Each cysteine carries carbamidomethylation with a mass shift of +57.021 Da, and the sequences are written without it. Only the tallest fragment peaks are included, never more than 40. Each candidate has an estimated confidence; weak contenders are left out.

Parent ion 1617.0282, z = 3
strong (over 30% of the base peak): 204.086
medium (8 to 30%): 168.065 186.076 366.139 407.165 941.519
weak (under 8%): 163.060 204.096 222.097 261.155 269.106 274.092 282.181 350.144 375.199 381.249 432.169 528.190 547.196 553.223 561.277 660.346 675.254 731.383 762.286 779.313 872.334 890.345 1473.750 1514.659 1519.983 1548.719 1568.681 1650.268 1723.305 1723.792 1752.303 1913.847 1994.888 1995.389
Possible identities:
#1 MHYDQSQPPYYNVTAM[Oxidation]NVPIAVWNGGK carrying about 1753 Da of N-glycan of unsettled composition, 90%
Precursor neutral mass: 4848.063 Da
Marked peaks: HexNAc-2H2O 168.065; HexNAc-H2O 186.076; HexNAc 204.086; y3 261.155; b2 269.106; internal PIA 282.181; HexHexNAc 366.139; y4 375.199; internal VPIA 381.249; b3 432.169; Hex2HexNAc 528.190; b4 547.196; y5 561.277; y6 660.346; b5 675.254; y7 731.383; b6 762.286; b7-18 872.334; b7 890.345; y9 941.519; y14 1473.750; Y0^2 1548.719; Y1^2 1650.268; Y4^2 1913.847; Y5^2 1994.888; Y5^2 iso1 1995.389

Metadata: Enzyme: trypsin. Fragmentation | HCD.